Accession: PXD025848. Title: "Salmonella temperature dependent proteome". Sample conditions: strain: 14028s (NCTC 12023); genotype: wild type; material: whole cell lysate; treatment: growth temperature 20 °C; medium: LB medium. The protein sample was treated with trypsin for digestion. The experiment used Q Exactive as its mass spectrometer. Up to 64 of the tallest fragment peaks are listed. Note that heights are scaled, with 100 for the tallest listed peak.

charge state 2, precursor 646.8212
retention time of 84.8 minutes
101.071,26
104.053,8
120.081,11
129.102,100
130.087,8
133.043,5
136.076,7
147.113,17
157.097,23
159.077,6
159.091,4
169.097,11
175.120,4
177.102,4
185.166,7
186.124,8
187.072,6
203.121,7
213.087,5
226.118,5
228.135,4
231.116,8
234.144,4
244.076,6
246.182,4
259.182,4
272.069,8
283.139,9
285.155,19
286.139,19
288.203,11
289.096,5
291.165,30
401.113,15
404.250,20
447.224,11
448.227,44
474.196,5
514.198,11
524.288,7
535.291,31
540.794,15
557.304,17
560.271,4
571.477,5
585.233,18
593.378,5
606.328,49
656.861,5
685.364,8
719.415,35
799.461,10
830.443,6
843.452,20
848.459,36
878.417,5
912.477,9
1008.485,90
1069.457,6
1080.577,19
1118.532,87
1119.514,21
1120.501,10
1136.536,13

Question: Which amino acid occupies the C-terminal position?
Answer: The residue is lysine (K).

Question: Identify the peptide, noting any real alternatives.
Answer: GVQC[Carbamidomethyl]ELAMIGSK - very high

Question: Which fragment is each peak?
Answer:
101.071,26 immonium Q
104.053,8 immonium M
120.081,11 n/a
129.102,100 a2
130.087,8 y1-NH3
133.043,5 immonium C(cam)
136.076,7 n/a
147.113,17 y1
157.097,23 b2
159.077,6 n/a
159.091,4 n/a
169.097,11 n/a
175.120,4 n/a
177.102,4 n/a
185.166,7 n/a
186.124,8 n/a
187.072,6 n/a
203.121,7 n/a
213.087,5 n/a
226.118,5 n/a
228.135,4 int VQ
231.116,8 n/a
234.144,4 y2
244.076,6 n/a
246.182,4 n/a
259.182,4 n/a
272.069,8 n/a
283.139,9 n/a
285.155,19 b3
286.139,19 n/a
288.203,11 n/a
289.096,5 int QC[Carbamidomethyl]
291.165,30 y3
401.113,15 n/a
404.250,20 y4
447.224,11 n/a
448.227,44 n/a
474.196,5 n/a
514.198,11 n/a
524.288,7 n/a
535.291,31 y5
540.794,15 n/a
557.304,17 n/a
560.271,4 n/a
571.477,5 n/a
585.233,18 n/a
593.378,5 n/a
606.328,49 y6
656.861,5 n/a
685.364,8 n/a
719.415,35 y7
799.461,10 n/a
830.443,6 y8-H2O
843.452,20 n/a
848.459,36 y8
878.417,5 n/a
912.477,9 n/a
1008.485,90 y9
1069.457,6 n/a
1080.577,19 n/a
1118.532,87 y10-H2O
1119.514,21 y10-NH3
1120.501,10 n/a
1136.536,13 y10

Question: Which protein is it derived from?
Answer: ATP synthase gamma chain (atpG, Q8ZKW8, Salmonella typhimurium), residues 110 to 121; it is shared, with other genes numbering 3.

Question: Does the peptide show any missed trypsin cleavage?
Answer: The peptide contains none.